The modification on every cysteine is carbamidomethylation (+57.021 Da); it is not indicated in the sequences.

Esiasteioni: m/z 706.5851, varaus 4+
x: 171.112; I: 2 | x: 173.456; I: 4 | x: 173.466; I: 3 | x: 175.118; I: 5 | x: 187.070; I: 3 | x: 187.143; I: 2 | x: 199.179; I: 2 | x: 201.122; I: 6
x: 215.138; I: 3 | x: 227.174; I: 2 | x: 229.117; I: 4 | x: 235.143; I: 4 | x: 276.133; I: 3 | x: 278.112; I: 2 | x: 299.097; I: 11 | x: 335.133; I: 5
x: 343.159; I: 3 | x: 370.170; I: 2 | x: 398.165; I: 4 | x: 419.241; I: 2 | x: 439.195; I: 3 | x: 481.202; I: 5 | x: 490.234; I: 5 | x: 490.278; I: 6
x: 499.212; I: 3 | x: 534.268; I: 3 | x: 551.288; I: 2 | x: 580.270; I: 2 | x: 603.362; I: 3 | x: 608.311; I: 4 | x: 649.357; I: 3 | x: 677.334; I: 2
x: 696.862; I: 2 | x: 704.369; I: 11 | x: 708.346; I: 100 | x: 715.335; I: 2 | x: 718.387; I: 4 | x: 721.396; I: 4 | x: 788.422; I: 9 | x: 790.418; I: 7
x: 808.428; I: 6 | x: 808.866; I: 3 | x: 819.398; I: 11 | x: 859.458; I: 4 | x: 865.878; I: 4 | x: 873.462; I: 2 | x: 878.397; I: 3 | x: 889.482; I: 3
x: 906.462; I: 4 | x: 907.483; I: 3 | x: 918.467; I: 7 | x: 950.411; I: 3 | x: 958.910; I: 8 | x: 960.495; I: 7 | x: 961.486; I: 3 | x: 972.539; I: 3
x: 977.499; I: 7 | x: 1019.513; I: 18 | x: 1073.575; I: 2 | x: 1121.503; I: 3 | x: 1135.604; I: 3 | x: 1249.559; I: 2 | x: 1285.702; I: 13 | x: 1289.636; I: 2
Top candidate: IGATHAGISVGEDGATHQCNEDIALMR (0.99)
Mods: only the fixed ones
Theoretical neutral mass: 2822.3076 Da
Bond coverage: 14 of 26
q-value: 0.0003
Observed mass: 2822.311 Da
Order not shown by the fragments: I1-G2, A3-A6, G11-E12, D13-H17, C19-E21, L25-M26
Assignments: y1 = 175.118, y3 = 419.241, y4 = 490.278, y5 = 603.362, y6 = 718.387, y9 = 1121.503, y10 = 1249.559, y15^2+ = 865.878, y17^2+ = 958.910, b2 = 171.112, b6 = 551.288, b7 = 608.311, b8 = 721.396, b9 = 808.428, b9-H2O = 790.418, b10-H2O = 889.482

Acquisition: Conditions of this sample: organism: mouse gut microbiome with Escherichia coli spike-in; material: feces peptides spiked with E. coli peptides; treatment: 13C-labeled E. coli peptide spike-in; dose: 50 atom% 13C. The proteins underwent trypsin digestion. Spectra were recorded on Orbitrap Fusion using HCD fragmentation.